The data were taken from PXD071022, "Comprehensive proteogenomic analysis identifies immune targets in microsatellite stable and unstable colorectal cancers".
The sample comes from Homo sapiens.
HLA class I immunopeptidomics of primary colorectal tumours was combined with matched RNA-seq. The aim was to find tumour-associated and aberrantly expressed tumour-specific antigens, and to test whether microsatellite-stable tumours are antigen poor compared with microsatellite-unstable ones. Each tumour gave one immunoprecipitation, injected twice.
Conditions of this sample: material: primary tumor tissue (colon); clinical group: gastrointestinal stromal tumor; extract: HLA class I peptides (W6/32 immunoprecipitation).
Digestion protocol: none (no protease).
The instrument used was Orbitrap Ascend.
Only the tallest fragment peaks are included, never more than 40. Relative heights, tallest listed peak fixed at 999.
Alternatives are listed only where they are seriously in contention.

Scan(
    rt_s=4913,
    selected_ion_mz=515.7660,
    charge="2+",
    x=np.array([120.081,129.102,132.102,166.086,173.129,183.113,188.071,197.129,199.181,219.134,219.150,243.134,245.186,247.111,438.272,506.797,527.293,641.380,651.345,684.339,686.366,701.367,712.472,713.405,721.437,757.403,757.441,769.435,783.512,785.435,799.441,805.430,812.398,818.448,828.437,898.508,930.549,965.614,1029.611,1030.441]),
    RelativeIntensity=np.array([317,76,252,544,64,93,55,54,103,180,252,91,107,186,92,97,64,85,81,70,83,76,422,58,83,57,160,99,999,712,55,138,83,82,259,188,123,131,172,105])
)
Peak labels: 132.102 [y1+ +L], 219.134 [y2+ +S], 438.272 [b5+], 684.339 [b7+ +MD], 812.398 [b8+ +Q]
Candidates:
#1 APIGVMDQSL | 0.90
Elemental formula: C44H75N11O15S
Theoretical neutral mass: 1029.5165 Da
Error: +0.9 ppm
Explained intensity: 10%
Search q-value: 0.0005
From protein: Band 4.1-like protein 2 (EPB41L2, O43491)
Position in protein: 554-563
Organism: Homo sapiens
Measured neutral mass: 1029.517 Da
Probably mixed in: VM[Oxidation]APRTLLL (2+, m/z 515.31): 245.186 [y2+], 247.111 [b2+], 712.472 [y6+], 783.512 [y7+], 785.435 [b7+], 930.549 [y8+]